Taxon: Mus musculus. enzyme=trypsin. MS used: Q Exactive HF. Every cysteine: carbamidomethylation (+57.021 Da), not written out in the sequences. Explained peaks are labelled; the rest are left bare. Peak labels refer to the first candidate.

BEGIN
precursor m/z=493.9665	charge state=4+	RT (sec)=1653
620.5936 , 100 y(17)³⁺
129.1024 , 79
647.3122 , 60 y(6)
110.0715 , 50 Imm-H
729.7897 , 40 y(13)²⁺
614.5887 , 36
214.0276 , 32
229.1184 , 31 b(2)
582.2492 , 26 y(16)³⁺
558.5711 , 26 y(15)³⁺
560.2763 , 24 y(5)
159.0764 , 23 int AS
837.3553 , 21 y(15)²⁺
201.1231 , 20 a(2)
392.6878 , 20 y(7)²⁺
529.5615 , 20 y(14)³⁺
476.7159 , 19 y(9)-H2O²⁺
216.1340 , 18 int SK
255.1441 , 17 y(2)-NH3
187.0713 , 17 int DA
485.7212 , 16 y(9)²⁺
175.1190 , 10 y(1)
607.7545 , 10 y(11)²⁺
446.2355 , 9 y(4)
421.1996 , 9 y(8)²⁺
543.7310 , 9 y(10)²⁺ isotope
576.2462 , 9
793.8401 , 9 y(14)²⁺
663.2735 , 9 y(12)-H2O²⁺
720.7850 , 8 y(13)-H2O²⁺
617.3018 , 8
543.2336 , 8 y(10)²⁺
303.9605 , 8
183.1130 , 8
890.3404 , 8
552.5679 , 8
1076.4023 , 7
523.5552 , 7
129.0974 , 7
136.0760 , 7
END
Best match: IDASKN[Deamidated]EEDEGHSNSSPR
Probability correct: 0.95
Mods: deamidation on N6
Error: -1.9 ppm
Protein: Heterogeneous nuclear ribonucleoprotein D0 (Hnrnpd, Q60668)
Residues: 68-85
Organism: Mus musculus
Observed mass: 1971.837 Da
Order not shown by the fragments: N6-E7, S15-P17